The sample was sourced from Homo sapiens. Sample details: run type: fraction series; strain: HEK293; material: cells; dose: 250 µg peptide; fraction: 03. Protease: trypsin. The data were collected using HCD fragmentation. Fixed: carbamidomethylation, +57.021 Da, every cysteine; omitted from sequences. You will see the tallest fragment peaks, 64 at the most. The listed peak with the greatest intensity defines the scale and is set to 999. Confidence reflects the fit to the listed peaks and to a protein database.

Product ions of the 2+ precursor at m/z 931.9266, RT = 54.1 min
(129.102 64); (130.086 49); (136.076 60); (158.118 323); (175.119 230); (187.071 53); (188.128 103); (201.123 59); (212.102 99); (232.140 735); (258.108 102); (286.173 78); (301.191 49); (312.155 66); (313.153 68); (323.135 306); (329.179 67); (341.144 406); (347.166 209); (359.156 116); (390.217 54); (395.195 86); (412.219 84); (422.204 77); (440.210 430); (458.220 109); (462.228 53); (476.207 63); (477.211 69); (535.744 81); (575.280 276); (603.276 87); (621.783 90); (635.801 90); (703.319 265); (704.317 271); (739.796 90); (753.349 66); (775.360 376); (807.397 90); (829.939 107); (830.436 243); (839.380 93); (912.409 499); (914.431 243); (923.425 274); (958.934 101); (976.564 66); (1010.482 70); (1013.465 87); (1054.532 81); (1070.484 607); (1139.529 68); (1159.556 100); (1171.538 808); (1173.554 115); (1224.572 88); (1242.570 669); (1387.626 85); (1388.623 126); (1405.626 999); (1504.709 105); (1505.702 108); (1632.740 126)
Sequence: EGATVYATGTHAQ[Deamidated]VEDGR - confident, 99%
Formula: C77H119N23O31 | Error: -3.0 ppm | Explained intensity: 73% | Taxon: Homo sapiens | Measured neutral mass: 1861.839 Da | Order taken from the database: E1-G2
Peak annotations:
175.119,y1
232.140,y2
347.166,y3
476.207,y4
575.280,y5
704.317,y6
775.360,y7
912.409,y8
1013.465,y9
1070.484,y10
535.744,y10^2
1171.538,y11
1242.570,y12
621.783,y12^2
1405.626,y13
703.319,y13^2
1504.709,y14
187.071,b2
258.108,b3
359.156,b4
458.220,b5
1159.556,b12
1387.626,b14
1224.572,y12-H2O
1388.623,y13-NH3
341.144,b4-H2O
440.210,b5-H2O
603.276,b6-H2O
923.425,p-NH3^2
201.123,internal-TV
329.179,internal-GATV
136.076,imm. Y
1505.702,y14 isotope